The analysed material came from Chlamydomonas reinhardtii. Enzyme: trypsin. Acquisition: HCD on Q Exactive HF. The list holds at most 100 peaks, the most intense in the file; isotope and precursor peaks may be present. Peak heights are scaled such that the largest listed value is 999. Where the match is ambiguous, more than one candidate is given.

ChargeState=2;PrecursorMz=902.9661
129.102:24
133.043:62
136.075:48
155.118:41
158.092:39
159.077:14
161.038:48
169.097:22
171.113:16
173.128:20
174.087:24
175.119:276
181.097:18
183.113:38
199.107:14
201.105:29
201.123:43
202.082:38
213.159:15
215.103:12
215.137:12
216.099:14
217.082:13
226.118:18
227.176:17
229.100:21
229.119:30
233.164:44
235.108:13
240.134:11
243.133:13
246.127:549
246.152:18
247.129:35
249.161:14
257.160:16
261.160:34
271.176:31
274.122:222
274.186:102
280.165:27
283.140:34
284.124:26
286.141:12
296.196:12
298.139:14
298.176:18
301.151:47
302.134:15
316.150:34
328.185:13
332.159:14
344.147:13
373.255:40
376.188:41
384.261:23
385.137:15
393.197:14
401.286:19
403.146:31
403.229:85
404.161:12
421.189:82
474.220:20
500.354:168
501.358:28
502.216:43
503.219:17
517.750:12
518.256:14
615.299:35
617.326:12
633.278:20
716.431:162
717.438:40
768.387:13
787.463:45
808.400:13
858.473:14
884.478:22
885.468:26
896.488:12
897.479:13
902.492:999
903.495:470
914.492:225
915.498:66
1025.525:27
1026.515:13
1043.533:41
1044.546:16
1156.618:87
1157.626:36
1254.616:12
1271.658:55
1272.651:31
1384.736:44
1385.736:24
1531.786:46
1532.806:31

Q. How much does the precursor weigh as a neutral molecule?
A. M = (m/z − 1.00728) × 2 = 1803.918 Da.

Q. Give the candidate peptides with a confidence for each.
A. C[Carbamidomethyl]IFLDLEPTVVDEVR, very strong

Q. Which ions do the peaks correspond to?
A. y(1) (175.119) | y(2) (274.186) | y(3) (403.229) | y(4) (518.256) | y(5) (617.326) | y(8) (914.492) | y(9) (1043.533) | y(10) (1156.618) | y(12) (1384.736) | y(13) (1531.786) | b(2) (274.122) | b(3) (421.189) | y(1)-NH3 (158.092) | y(2)-NH3 (257.160) | y(8)-H2O (896.488) | y(9)-H2O (1025.525) | y(9)-NH3 (1026.515) | y(11)-NH3 (1254.616) | a(1) (133.043) | a(2) (246.127) | a(3) (393.197) | internal PT-CO (171.113) | internal TV-CO (173.128) | internal PT-H2O (181.097) | internal TV-H2O (183.113) | internal PT (199.107) | internal TV (201.123) | internal VD (215.103) | internal LE-CO (215.137) | internal LD (229.119) | internal IF-CO (233.164) | internal LE (243.133) | internal IF (261.160) | internal PTV-H2O (280.165) | internal PTV (298.176) | internal VDE (344.147) | internal FLD (376.188) | a(2) isotope (247.129) | y(8) isotope (915.498) | y(9) isotope (1044.546) | y(10) isotope (1157.626) | y(12) isotope (1385.736)

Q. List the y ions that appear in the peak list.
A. y1, y2, y3, y4, y5, y8, y9, y10, y12 and y13.

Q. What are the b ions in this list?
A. b2 and b3.

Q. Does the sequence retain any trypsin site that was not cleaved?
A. Count: 0.